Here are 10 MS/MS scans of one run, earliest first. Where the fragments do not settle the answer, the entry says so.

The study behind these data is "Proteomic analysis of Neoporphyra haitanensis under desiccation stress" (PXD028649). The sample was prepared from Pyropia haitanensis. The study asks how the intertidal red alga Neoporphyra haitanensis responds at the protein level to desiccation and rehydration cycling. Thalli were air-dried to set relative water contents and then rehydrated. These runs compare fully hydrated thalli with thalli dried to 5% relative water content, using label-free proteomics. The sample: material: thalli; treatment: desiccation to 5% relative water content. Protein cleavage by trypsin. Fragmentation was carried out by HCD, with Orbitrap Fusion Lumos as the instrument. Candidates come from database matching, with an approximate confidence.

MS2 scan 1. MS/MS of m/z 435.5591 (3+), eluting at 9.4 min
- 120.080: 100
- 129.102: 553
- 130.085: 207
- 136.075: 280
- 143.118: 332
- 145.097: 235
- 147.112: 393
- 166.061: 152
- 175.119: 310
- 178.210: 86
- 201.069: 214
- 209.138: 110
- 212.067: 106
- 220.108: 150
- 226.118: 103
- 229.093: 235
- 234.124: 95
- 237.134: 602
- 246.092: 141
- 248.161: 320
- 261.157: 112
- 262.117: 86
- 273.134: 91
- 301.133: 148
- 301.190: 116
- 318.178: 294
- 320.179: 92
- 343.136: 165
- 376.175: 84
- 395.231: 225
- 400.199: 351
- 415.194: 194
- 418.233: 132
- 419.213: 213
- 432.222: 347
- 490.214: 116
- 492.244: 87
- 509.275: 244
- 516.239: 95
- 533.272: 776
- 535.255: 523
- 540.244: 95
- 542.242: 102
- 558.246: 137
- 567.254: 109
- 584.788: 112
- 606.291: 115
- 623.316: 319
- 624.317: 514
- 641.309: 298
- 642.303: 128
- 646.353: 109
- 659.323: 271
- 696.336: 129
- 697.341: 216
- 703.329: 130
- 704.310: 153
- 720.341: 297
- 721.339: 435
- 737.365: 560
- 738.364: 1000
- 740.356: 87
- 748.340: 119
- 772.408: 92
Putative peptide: VHYTGTLTNGNK
ID confidence: high, 99%
Elemental formula: C56H89N17O19 | Share of listed intensity explained: 34% | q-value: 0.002 | Neutral mass: 1303.655 Da
Explained peaks: 129.102 -> y1-H2O | 130.085 -> y1-NH3 | 136.075 -> imm. Y | 147.112 -> y1 | 209.138 -> a2 | 237.134 -> b2 | 261.157 -> y2 | 318.178 -> y3 | 400.199 -> b3 | 415.194 -> y4-NH3 | 432.222 -> y4 | 516.239 -> y5-NH3 | 533.272 -> y5 | 641.309 -> b6-H2O | 646.353 -> y6 | 659.323 -> b6 | 772.408 -> b7

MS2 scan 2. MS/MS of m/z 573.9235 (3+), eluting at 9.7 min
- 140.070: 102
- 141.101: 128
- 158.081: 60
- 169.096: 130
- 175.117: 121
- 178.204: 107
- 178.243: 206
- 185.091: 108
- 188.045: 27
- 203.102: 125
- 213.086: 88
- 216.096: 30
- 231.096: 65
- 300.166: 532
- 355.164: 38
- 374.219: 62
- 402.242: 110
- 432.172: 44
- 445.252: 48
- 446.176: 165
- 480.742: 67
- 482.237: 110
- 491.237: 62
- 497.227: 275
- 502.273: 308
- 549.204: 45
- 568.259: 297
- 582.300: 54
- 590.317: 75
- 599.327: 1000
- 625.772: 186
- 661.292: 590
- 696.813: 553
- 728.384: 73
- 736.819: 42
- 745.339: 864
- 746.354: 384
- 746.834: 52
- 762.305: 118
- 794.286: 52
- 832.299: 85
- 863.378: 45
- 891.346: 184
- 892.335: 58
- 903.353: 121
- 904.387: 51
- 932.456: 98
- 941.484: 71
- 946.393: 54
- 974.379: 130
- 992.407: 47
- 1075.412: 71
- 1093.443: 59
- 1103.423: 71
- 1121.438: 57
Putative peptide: ETPAADGDAAAEPGAAQR with a sodium ion in place of a proton (+21.982 Da) (unlocalised)
ID confidence: fairly high, 90%
Neutral mass: 1718.749 Da
Explained peaks: 141.101 -> internal PA-CO | 169.096 -> internal PA | 175.117 -> y1 | 203.102 -> a2 | 213.086 -> b2-H2O | 231.096 -> b2 | 300.166 -> y6++ | 355.164 -> internal PAAD | 374.219 -> y3 | 445.252 -> y4 | 497.227 -> y16+++ | 502.273 -> y5 | 568.259 -> y12++ | 582.300 -> y6-NH3 | 599.327 -> y6 | 625.772 -> y13++ | 661.292 -> y14++ | 696.813 -> y15++ | 736.819 -> y16-NH3++ | 745.339 -> y16++ | 832.299 -> b9-H2O | 903.353 -> b10-H2O | 941.484 -> y10 | 974.379 -> b11-H2O | 992.407 -> b11 | 1093.443 -> a12 | 1103.423 -> b12-H2O | 1121.438 -> b12

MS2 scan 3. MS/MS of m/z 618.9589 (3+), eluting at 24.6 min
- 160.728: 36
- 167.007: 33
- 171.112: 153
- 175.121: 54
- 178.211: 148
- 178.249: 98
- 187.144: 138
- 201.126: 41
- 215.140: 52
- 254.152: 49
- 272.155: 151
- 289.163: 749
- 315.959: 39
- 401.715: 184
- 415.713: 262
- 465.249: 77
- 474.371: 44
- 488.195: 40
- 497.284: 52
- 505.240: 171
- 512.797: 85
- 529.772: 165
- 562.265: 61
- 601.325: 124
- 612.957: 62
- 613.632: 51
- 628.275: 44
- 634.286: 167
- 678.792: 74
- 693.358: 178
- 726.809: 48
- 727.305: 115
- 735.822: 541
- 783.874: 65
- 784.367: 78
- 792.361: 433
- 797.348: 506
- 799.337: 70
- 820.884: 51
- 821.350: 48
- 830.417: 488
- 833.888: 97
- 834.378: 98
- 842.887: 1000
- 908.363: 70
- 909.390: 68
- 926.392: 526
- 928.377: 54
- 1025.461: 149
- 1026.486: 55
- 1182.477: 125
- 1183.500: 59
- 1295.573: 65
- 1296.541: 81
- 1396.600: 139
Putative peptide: unassigned
Neutral mass: 1853.855 Da

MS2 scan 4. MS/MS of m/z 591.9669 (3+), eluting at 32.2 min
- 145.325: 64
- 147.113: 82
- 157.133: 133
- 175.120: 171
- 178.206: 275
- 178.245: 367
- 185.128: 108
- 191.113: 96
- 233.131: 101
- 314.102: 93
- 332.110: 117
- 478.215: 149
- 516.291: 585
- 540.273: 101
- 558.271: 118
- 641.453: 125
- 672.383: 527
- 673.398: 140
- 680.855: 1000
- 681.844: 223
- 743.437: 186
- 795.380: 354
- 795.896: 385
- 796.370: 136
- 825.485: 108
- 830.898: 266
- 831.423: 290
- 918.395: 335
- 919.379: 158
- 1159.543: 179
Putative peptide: LANDPQAGELAGVGLNGR + a sodium ion in place of a proton (+21.982 Da) (site open)
ID confidence: low, 40%
Next best: something else (low, 60%)
Neutral mass: 1772.879 Da
Explained peaks: 157.133 -> a2 | 175.120 -> y1 | 185.128 -> b2 | 516.291 -> y5 | 672.383 -> y7 | 680.855 -> y14++ | 795.380 -> y16++ | 830.898 -> y17++ | 918.395 -> b9 | 1159.543 -> b12

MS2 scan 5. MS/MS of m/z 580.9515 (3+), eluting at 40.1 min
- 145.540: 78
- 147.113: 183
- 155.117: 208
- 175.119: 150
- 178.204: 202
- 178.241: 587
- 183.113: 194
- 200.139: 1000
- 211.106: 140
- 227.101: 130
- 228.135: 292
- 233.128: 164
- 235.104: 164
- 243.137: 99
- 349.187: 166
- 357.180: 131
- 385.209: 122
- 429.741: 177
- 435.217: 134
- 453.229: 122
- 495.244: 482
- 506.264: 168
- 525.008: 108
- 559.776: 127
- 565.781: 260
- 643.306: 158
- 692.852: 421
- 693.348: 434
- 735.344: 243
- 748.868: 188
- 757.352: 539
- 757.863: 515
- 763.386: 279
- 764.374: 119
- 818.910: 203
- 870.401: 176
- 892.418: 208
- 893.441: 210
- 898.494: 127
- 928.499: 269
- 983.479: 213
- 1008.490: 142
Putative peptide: NLETATQLLNDASSNK, carrying a sodium ion in place of a proton (+21.982 Da) at an undetermined site
ID confidence: low, 40%
Next best: something else (low, 60%)
Neutral mass: 1739.833 Da
Explained peaks: 147.113 -> y1 | 200.139 -> a2 | 211.106 -> b2-NH3 | 228.135 -> b2 | 357.180 -> b3 | 435.217 -> y4 | 506.264 -> y5 | 757.352 -> y14++ | 870.401 -> y8 | 983.479 -> y9

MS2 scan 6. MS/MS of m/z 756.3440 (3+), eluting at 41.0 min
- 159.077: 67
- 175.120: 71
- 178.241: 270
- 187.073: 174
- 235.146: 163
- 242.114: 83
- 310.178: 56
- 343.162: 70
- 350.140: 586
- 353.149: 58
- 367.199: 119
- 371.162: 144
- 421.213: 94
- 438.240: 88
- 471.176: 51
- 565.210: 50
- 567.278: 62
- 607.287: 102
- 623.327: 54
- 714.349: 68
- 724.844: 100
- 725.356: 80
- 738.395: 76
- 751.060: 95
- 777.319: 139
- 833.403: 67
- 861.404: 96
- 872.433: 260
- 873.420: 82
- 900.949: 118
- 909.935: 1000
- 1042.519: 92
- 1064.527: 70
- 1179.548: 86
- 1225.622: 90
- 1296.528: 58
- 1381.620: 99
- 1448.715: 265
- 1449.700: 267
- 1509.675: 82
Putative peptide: GEYVPGSEPTADAVGTFEAGYK with a sodium ion in place of a proton (+21.982 Da) (unlocalised)
ID confidence: fairly high, 90%
Neutral mass: 2266.010 Da
Explained peaks: 159.077 -> a2 | 187.073 -> b2 | 242.114 -> internal PGS | 310.178 -> y2 | 350.140 -> b3 | 367.199 -> y3 | 371.162 -> internal PGSE | 421.213 -> y4-NH3 | 438.240 -> y4 | 567.278 -> y5 | 714.349 -> y6 | 724.844 -> y14++ | 861.404 -> y17++ | 872.433 -> y8 | 909.935 -> y18++ | 1042.519 -> y10 | 1179.548 -> y11 | 1296.528 -> b13

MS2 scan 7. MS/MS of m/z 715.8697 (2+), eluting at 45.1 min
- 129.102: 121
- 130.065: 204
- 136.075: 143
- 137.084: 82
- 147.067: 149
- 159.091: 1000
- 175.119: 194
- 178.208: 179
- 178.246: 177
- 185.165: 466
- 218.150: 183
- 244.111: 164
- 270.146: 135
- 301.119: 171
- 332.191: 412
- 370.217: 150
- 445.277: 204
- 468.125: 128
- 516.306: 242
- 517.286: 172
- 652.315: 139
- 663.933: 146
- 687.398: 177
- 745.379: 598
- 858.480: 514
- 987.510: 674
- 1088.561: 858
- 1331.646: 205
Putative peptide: VGWTELNN[Deamidated]ALNAK
ID confidence: low, 60%
Next best: VGWTELN[Deamidated]NALNAK (very low, 35%)
The fragments leave the site open.
Neutral mass: 1429.725 Da
Explained peaks (best match): 129.102 -> a2 | 159.091 -> imm. W | 218.150 -> y2 | 332.191 -> y3 | 445.277 -> y4 | 516.306 -> y5 | 745.379 -> y7 | 858.480 -> y8 | 987.510 -> y9 | 1088.561 -> y10 | 1331.646 -> y12

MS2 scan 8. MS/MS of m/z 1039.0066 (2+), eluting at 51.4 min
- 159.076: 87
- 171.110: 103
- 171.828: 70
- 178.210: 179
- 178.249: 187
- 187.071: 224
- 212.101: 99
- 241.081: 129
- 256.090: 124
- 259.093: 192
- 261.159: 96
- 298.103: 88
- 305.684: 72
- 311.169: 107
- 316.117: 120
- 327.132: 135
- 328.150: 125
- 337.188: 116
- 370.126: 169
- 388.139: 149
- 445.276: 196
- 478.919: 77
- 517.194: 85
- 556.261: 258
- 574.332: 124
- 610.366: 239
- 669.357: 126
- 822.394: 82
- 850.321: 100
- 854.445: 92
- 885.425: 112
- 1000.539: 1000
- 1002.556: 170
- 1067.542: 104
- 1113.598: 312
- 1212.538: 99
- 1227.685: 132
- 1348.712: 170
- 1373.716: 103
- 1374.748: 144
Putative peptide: GEEEEEFLLPETVEINAK as its M+1 isotope
ID confidence: medium, 80%
Next best: something else (very low, 20%)
Neutral mass: 2075.999 Da (M+1 peak)
Explained peaks: 159.076 -> a2 | 187.071 -> b2 | 298.103 -> b3-H2O | 316.117 -> b3 | 328.150 -> internal PET | 445.276 -> y4 | 556.261 -> internal PETVE | 850.321 -> b7 | 1000.539 -> y9 | 1113.598 -> y10

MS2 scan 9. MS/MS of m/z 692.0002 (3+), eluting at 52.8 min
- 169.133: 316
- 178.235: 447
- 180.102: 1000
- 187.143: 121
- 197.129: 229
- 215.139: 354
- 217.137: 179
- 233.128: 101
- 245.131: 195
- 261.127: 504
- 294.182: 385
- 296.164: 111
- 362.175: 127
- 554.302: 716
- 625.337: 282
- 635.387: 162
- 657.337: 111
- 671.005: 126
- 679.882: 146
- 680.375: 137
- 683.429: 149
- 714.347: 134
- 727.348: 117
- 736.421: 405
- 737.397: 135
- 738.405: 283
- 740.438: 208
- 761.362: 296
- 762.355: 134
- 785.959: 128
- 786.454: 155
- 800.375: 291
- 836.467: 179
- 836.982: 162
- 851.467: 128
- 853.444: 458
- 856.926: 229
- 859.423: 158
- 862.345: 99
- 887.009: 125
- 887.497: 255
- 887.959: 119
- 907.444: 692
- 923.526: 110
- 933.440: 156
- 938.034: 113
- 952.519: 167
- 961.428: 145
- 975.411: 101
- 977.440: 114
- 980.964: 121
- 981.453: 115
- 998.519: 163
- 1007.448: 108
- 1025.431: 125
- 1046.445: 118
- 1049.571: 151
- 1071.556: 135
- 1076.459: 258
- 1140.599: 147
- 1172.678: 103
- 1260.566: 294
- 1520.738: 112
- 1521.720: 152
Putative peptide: LM[Oxidation]TLGDDGPSPVDIAPYFK and a sodium ion in place of a proton (+21.982 Da), position not fixed by the fragments
ID confidence: fairly high, 90%
Neutral mass: 2072.979 Da
Explained peaks: 197.129 -> b2-CH4SO | 233.128 -> a2 | 261.127 -> b2 | 294.182 -> y2 | 362.175 -> b3 | 554.302 -> y4 | 625.337 -> y5 | 714.347 -> y13++ | 738.405 -> y6 | 800.375 -> y15++ | 853.444 -> y7 | 856.926 -> y16++ | 907.444 -> y17++ | 952.519 -> y8 | 961.428 -> b10-CH4SO | 980.964 -> y18++ | 1025.431 -> b10 | 1049.571 -> y9

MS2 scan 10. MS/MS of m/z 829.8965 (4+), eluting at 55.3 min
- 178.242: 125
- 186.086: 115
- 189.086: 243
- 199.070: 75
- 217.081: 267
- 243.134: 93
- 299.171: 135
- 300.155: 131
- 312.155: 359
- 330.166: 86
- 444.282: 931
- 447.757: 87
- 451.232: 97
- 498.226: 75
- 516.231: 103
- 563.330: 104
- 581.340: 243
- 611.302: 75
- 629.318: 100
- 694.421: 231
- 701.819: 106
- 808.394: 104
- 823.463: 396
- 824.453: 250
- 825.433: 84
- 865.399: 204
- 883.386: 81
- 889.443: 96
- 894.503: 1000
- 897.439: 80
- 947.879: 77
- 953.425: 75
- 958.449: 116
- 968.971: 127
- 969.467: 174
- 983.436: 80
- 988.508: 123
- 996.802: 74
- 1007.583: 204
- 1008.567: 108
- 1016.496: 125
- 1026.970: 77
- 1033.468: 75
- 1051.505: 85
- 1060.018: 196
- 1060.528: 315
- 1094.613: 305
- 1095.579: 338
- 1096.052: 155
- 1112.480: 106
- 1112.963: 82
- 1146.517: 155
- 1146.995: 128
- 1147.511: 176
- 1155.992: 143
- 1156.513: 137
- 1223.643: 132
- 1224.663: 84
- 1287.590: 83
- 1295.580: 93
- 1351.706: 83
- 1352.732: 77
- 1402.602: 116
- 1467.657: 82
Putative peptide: DTIEGLVDYMKDPTSYDGAESIAELHPSIK + a sodium ion in place of a proton (+21.982 Da) (site open)
ID confidence: fairly high, 90%
Neutral mass: 3315.557 Da
Explained peaks: 189.086 -> a2 | 199.070 -> b2-H2O | 217.081 -> b2 | 243.134 -> internal IE | 300.155 -> internal IEG | 312.155 -> b3-H2O | 330.166 -> b3 | 444.282 -> y4 | 447.757 -> y8++ | 451.232 -> internal AELH | 498.226 -> b5-H2O | 516.231 -> b5 | 563.330 -> y5-H2O | 581.340 -> y5 | 611.302 -> b6-H2O | 629.318 -> b6 | 694.421 -> y6 | 701.819 -> b12++ | 823.463 -> y7 | 865.399 -> b8 | 894.503 -> y8 | 958.449 -> b26+++ | 983.436 -> b17++ | 1007.583 -> y9 | 1094.613 -> y10 | 1146.995 -> b21-NH3++ | 1223.643 -> y11 | 1287.590 -> b11 | 1351.706 -> y13 | 1402.602 -> b12